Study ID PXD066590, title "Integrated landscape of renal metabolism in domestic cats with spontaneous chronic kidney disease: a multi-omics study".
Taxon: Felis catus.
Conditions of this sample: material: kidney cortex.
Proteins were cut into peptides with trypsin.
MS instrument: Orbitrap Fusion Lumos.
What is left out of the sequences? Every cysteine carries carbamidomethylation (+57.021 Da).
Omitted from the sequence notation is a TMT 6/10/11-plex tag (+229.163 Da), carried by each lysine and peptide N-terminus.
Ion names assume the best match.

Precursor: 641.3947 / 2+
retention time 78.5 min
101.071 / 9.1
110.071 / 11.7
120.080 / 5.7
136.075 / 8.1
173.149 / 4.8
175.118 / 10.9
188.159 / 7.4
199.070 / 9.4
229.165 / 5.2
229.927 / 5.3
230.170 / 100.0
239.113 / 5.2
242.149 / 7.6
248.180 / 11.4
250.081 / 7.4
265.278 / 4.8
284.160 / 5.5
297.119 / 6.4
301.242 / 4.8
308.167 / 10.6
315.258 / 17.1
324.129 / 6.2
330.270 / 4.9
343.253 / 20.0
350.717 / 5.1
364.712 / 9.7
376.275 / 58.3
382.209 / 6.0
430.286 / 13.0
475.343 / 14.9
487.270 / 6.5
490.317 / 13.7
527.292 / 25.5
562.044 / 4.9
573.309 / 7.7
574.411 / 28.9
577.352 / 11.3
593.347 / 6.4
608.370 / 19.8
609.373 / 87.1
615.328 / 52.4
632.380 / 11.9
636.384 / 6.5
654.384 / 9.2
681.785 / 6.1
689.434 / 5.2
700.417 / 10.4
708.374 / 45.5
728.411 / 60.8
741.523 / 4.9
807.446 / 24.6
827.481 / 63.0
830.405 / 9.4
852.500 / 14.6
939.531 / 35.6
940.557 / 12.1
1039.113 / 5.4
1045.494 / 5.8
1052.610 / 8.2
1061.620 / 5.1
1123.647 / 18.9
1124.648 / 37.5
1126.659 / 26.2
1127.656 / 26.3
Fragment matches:
immonium Y: 136.075
tag ion: 230.170
a(1): 315.258
b(1): 343.253
y(1): 376.275
b(2): 430.286
y(2): 475.343
y(3): 574.411
b(3): 593.347
y(4): 689.434
b(4): 708.374
b(5): 807.446
y(5): 852.500
y(6): 939.531
Candidates:
1) ISYDVVK - very strong, 99%
Molecular formula: C54[13C]8H102N10[15N]2O16; Monoisotopic mass: 1280.7746 Da; Precursor error: +0.2 ppm; Explained intensity: 35%; Bond coverage: 6 of 6; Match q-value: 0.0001; Protein: Coatomer subunit gamma (COPG2, A0ABI7WRT2); Protein positions: 169-175; Protein's organism: Felis catus; Residues whose order the peaks leave open: none